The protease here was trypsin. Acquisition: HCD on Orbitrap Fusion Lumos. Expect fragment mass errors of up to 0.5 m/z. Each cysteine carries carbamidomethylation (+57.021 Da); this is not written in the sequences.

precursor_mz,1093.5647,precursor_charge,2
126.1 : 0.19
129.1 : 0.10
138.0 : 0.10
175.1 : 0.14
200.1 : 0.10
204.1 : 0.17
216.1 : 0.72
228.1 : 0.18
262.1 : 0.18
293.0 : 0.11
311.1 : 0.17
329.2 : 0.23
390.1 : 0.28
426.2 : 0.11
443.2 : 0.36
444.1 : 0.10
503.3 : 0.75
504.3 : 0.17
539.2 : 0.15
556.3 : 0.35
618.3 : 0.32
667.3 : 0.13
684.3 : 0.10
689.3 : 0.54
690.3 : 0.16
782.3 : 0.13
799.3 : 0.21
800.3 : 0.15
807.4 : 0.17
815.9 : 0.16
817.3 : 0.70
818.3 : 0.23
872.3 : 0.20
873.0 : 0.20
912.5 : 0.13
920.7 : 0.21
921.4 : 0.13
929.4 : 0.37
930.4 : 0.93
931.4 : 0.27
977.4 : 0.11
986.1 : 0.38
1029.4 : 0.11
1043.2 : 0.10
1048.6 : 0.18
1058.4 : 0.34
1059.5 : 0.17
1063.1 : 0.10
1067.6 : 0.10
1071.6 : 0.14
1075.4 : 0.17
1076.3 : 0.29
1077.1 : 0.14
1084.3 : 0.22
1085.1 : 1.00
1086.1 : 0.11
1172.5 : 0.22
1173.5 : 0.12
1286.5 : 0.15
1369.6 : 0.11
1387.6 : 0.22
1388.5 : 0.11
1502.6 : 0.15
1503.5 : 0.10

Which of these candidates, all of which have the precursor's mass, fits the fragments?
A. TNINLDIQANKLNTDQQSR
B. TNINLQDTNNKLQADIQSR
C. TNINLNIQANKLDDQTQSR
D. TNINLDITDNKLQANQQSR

The peptide is TNINLQDTNNKLQADIQSR (B).

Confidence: 0.99
Explained peaks:
- 175.1: y1
- 216.1: b2
- 262.1: y2
- 311.1: b3-18
- 329.2: b3
- 390.1: y3
- 426.2: b4-17
- 443.2: b4
- 444.1: b4 iso1
- 503.3: y4
- 504.3: y4 iso1
- 539.2: b5-17
- 556.3: b5
- 618.3: y5
- 667.3: b6-17
- 684.3: b6
- 689.3: y6
- 690.3: y6 iso1
- 782.3: b7-17
- 799.3: b7
- 815.9: y14(2+)
- 817.3: y7
- 818.3: y7 iso1
- 872.3: a8 or y15(2+)
- 929.4: y16(2+)
- 930.4: y8
- 931.4: y8 iso1
- 986.1: y17(2+)
- 1043.2: y18(2+)
- 1058.4: y9
- 1059.5: y9 iso1
- 1172.5: y10
- 1173.5: y10 iso1
- 1286.5: y11
- 1369.6: b12
- 1387.6: y12
- 1388.5: y12 iso1
- 1502.6: y13
- 1503.5: y13 iso1